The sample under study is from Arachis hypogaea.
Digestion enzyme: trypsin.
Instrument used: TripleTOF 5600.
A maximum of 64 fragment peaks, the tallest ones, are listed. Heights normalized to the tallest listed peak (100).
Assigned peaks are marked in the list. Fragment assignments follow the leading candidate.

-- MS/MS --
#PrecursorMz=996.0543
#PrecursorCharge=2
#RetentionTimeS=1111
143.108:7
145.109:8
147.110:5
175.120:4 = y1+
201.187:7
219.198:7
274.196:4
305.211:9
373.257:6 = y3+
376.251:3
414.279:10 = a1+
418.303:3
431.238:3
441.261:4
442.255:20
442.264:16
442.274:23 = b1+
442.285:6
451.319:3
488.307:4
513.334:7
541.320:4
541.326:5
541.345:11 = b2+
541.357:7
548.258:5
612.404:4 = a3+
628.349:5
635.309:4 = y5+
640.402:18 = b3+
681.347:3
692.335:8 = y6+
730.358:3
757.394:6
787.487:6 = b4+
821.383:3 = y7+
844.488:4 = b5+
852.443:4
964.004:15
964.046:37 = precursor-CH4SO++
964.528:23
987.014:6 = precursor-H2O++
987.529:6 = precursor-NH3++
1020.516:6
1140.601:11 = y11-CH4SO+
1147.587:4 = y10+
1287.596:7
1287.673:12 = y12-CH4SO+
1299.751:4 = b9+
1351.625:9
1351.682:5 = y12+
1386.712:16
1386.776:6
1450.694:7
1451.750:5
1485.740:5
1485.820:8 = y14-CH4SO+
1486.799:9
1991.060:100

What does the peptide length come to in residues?
Its length is 15 residues.

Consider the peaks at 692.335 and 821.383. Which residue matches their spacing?
The interval measures 129.048 and matches glutamate (E), residue mass 129.043.

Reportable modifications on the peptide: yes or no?
Yes (an iTRAQ 8-plex tag on the N-terminus and oxidation on M11).

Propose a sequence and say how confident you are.
[iTRAQ8plex]-HVVFGQVVEGM[Oxidation]DVVR (very strong, 99%)

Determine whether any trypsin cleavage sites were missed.
Zero missed sites.